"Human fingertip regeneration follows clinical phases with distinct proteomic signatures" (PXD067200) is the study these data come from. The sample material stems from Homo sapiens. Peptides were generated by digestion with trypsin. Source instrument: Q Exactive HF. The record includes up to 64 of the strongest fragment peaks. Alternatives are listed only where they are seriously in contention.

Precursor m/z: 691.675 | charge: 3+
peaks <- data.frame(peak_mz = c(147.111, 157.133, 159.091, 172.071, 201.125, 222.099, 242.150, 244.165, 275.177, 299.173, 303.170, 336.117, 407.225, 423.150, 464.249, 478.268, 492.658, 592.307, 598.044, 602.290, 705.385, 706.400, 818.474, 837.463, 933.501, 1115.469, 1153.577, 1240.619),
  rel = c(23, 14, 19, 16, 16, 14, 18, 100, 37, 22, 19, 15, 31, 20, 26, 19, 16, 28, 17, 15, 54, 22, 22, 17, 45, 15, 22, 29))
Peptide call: GNQYWALSGYDILQGYPK
How sure: confident
Mods: none | Formula: C97H137N23O28 | Matched intensity: 71% | Bond coverage: 11 of 17 | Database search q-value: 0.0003 | Species: Homo sapiens | Order taken from the database: G1-N2, Q3-L7, G9-Y10
Labelled peaks: 147.111 -> y1, 159.091 -> immonium W, 172.071 -> b2, 201.125 -> int. LS, 242.150 -> int. LQ, 244.165 -> y2, 299.173 -> int. LQG, 336.117 -> int. GYD, 407.225 -> y3, 423.150 -> int. SGYD, 464.249 -> y4, 592.307 -> y5, 705.385 -> y6, 818.474 -> y7, 933.501 -> y8, 1153.577 -> y10, 1240.619 -> y11